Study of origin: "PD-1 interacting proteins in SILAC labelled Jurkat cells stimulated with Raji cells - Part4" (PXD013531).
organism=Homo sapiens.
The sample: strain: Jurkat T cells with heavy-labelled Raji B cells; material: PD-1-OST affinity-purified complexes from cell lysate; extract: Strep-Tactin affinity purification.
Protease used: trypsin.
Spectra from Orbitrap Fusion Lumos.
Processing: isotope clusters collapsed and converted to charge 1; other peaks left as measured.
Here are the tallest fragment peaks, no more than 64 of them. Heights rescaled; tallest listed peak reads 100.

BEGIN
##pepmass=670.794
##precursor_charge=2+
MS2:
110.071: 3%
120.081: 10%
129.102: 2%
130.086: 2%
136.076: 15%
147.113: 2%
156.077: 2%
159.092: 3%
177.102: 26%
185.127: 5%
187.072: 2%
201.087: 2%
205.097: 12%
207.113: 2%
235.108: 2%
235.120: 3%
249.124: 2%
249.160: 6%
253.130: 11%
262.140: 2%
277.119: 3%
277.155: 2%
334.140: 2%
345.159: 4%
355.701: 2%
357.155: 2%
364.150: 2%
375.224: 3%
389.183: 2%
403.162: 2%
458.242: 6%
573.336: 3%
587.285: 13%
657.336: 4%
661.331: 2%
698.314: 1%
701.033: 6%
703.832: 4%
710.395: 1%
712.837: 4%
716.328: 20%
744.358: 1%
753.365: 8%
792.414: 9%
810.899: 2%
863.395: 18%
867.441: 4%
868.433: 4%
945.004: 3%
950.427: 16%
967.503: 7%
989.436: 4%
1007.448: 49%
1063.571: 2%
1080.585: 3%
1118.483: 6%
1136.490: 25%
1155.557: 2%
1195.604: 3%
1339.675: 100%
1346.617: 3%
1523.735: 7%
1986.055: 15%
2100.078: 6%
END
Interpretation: GFEGSFEELC(+57.02)R(+10.01) (secure)
Modified residues: carbamidomethylation on C10 and a heavy SILAC label on R11
Elemental formula: C51[13C]6H83N11[15N]4O20S
Intensity explained: 47%
Cleavages seen: 9 of 10
From protein: Long-chain-fatty-acid--CoA ligase 1 (ACSL1, P33121)
Protein positions: 616-626
Measured neutral mass: 1339.573 Da
Stretches of unproven order: G1-F2
Identified fragments: 1007.448 -> y8 | 177.102 -> a2 | 1136.490 -> y9 | 716.328 -> y5 | 863.395 -> y6 | 950.427 -> y7 | 587.285 -> y4 | 205.097 -> b2 | 120.081 -> imm. F | 1118.483 -> y9-18 | 458.242 -> y3 | 185.127 -> y1 | 345.159 -> y2 | 989.436 -> y8-18 | 277.119 -> internal FE | 249.124 -> internal FE-28 | 334.140 -> b3 | 187.072 -> internal EG | 207.113 -> internal SF-28 | 403.162 -> internal ELC(+57.02) | 235.108 -> internal SF | 364.150 -> internal SFE | 698.314 -> y5-18